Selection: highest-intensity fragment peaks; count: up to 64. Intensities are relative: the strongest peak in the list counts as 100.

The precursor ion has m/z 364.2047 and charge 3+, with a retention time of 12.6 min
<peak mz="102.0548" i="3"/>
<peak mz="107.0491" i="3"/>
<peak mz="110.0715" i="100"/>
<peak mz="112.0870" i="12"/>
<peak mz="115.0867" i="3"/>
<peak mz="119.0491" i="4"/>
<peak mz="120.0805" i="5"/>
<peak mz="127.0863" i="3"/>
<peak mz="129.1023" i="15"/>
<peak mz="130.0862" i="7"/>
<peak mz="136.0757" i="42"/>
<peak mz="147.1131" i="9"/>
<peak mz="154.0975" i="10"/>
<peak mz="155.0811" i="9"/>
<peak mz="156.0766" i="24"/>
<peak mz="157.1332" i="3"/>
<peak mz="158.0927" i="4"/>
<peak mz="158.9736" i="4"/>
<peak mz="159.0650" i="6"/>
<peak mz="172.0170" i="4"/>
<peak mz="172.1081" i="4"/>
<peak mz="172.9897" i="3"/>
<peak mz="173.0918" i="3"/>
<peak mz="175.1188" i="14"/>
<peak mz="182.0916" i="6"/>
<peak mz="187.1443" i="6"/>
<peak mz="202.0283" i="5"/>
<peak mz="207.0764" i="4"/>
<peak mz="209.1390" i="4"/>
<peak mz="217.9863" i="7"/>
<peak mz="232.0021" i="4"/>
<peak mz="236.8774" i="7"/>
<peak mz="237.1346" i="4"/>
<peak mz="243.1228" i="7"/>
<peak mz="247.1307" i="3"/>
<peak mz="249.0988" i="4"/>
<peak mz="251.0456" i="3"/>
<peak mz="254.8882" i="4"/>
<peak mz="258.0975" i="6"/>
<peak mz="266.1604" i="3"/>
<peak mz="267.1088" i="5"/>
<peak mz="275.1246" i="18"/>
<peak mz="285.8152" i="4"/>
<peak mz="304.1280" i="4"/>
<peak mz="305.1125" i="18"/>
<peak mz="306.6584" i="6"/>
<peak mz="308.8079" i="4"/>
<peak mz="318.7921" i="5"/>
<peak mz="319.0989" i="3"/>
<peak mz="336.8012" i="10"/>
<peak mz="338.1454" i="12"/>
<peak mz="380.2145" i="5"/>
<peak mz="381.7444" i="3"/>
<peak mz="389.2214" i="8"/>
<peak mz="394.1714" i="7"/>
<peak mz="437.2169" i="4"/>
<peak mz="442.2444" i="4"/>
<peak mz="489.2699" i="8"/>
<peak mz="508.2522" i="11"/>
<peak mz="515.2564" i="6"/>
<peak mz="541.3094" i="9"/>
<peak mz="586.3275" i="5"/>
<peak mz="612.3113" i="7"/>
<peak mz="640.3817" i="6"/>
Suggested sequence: IAEHVVTGHK
Probability correct: 0.99
Also possible: none
Formula: C48H79N15O14; Precursor error: -0.8 ppm; Bonds covered: 6 of 9; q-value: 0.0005; Observed mass: 1089.592 Da
Ions assigned: 102.05 is Imm-E, 110.07 is Imm-H, 129.10 is y1-H2O, 130.09 is y1-NH3, 147.11 is y1, 157.13 is a2, 266.16 is y2-H2O, 338.15 is internal AEH, 380.21 is y7-H2O(2+), 389.22 is y7(2+), 437.22 is internal AEHV, 442.24 is y4, 489.27 is y9(2+), 541.31 is y5, 640.38 is y6

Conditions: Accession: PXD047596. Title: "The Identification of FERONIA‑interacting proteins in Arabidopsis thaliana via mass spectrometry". Sample origin: Arabidopsis thaliana. Protease for the digest: trypsin. The measurements used Q Exactive HF-X as the mass spectrometer and HCD for fragmentation.